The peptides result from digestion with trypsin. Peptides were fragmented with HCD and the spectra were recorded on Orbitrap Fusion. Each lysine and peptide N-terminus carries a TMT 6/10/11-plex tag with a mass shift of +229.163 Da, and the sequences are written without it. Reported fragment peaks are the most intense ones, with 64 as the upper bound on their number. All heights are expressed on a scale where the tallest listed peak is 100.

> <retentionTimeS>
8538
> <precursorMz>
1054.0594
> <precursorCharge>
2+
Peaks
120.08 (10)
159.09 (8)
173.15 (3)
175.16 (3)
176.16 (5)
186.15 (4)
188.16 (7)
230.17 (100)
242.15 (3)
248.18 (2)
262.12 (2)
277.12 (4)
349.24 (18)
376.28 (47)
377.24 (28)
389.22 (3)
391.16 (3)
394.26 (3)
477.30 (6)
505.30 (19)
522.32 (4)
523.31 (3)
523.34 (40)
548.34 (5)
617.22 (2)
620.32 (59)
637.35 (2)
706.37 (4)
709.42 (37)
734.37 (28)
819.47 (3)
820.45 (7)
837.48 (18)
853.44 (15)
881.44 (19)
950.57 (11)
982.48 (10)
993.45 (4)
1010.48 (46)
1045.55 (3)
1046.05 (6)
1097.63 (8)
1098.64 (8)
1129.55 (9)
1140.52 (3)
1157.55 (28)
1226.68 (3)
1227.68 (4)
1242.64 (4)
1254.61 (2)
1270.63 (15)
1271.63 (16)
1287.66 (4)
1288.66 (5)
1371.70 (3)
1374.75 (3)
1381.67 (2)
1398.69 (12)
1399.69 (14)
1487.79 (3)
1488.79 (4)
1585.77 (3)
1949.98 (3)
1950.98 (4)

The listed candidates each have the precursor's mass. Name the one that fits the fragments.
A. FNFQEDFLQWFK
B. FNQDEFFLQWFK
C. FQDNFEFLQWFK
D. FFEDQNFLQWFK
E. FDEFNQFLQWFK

FQDNFEFLQWFK, candidate C.

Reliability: confident
Fragment assignments:
120.08: imm(F)
159.09: imm(W)
230.17: whole tag
242.15: int. LQ
262.12: int. NF
277.12: int. FE
349.24: a1
376.28: y1
377.24: b1
389.22: int. FLQ
391.16: int. NFE
477.30: a2
505.30: b2
523.34: y2
620.32: b3
706.37: a4
709.42: y3
734.37: b4
819.47: y4-H2O
820.45: y4-NH3
837.48: y4
853.44: a5
881.44: b5
950.57: y5
982.48: a6
993.45: b6-NH3
1010.48: b6
1045.55: parent-NH3++
1046.05: parent-NH3++ M+1
1097.63: y6
1098.64: y6 M+1
1129.55: a7
1140.52: b7-NH3
1157.55: b7
1226.68: y7
1227.68: y7 M+1
1242.64: a8
1270.63: b8
1271.63: b8 M+1
1381.67: b9-NH3
1398.69: b9
1399.69: b9 M+1
1487.79: y9
1488.79: y9 M+1